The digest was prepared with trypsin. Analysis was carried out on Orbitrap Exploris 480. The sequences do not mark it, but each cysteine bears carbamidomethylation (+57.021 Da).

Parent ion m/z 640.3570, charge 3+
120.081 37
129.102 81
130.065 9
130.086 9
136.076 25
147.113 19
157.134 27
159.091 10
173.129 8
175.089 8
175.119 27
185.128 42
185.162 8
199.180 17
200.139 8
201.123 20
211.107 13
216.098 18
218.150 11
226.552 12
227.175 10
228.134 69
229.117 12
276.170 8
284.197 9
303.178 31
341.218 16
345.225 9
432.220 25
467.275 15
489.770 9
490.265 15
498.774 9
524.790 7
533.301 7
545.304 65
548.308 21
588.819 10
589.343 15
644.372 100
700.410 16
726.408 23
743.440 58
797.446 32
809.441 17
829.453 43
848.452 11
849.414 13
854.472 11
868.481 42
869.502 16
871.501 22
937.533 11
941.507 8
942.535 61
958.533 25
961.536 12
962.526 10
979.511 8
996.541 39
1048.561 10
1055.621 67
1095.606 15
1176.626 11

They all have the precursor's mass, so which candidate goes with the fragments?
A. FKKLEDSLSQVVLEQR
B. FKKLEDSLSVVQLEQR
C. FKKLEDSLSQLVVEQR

A

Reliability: 0.99
Fragment assignments: 120.081: Imm-F; 175.119: y1; 276.170: b2; 303.178: y2; 432.220: y3; 524.790: b9^2; 545.304: y4; 588.819: b10^2; 644.372: y5; 726.408: y6-NH3; 743.440: y6; 848.452: b7; 854.472: y7-NH3; 871.501: y7; 941.507: y8-NH3; 958.533: y8; 961.536: b8; 1048.561: b9; 1176.626: b10